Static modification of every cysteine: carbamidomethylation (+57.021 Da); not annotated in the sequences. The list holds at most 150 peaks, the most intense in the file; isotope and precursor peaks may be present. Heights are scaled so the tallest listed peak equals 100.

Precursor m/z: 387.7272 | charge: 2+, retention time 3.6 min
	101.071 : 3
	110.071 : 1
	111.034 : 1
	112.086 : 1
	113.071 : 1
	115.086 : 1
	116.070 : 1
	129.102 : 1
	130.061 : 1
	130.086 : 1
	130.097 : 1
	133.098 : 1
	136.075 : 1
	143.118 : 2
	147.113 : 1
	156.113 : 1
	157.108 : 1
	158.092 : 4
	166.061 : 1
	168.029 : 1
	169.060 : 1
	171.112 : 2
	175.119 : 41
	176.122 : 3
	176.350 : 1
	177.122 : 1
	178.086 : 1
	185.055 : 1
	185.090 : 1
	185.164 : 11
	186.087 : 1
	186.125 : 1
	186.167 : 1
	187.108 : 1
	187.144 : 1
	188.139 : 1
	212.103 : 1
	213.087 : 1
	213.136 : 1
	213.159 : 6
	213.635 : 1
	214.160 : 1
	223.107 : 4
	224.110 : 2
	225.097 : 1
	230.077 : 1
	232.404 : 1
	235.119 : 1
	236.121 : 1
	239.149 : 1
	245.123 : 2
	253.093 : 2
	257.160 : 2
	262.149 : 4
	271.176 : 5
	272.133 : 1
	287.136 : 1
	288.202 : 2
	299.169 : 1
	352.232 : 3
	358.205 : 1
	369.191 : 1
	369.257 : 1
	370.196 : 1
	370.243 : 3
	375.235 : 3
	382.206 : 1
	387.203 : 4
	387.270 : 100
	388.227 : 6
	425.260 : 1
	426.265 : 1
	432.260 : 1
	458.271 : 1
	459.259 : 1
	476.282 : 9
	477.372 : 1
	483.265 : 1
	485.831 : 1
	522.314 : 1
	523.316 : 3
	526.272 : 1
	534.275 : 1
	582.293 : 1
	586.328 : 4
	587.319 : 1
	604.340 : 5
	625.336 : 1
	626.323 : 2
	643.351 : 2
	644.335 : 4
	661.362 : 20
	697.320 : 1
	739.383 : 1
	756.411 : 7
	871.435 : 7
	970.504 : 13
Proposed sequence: LGQTISR
Confidence in the match: 99%
Modified residues: none | Chemical formula: C32H59N11O11 | Mass error: +0.4 ppm | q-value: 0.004
Interpreted peaks: y1 at 175.12, y6 at 661.36, y4 at 476.28, a3 at 271.18, y5 at 604.34, y5-H2O at 586.33, y2 at 262.15, y6-NH3 at 644.34, y1-NH3 at 158.09, y3 at 375.24, immonium Q at 101.07, y1 iso1 at 176.12, a2 at 143.12, y6-H2O at 643.35, y2-NH3 at 245.12, b2 at 171.11, int(GQT) at 287.14, y5-NH3 at 587.32, immonium R-NH3 at 112.09, int(GQ) at 186.09, y1-H2O at 157.11, y4-H2O at 458.27, b4-H2O at 382.21, b3 at 299.17, y4-NH3 at 459.26, y3-NH3 at 358.21

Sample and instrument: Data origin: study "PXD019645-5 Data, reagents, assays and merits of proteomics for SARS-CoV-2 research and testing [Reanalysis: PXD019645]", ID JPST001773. Peptides were generated by digestion with trypsin. MS used: Orbitrap Fusion Lumos.